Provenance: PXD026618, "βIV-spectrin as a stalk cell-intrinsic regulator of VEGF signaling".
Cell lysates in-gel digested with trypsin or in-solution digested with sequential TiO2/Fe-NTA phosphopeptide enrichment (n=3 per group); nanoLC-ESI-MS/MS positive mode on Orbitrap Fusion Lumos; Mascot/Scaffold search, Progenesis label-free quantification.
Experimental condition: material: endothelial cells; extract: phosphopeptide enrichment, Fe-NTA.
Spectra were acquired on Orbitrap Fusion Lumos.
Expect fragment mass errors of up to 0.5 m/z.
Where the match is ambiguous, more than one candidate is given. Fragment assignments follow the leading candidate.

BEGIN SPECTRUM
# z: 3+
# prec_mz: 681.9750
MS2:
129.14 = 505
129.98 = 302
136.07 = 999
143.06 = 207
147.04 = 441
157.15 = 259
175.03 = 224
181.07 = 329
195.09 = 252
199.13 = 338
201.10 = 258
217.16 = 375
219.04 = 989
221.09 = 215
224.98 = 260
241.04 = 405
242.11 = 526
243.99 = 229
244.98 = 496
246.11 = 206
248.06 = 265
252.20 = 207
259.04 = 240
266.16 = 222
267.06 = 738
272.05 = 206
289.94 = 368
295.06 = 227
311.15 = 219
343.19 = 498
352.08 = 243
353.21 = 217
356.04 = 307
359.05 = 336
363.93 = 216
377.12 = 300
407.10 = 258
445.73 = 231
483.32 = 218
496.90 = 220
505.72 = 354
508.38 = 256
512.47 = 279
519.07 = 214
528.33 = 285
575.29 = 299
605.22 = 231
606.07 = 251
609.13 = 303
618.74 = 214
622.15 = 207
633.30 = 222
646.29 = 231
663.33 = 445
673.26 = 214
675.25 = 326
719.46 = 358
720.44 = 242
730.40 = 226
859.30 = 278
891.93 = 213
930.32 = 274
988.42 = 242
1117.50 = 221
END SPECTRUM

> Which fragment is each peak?
147.04: y1
248.06: y2
675.25: y6
295.06: b2
646.29: b5
129.14: y1-18
719.46: y13-98^2
891.93: y16-98^2
267.06: a2
136.07: imm. Y

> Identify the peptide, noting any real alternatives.
1) YMLTHQELAS(ph)DGEIQTK [fairly high]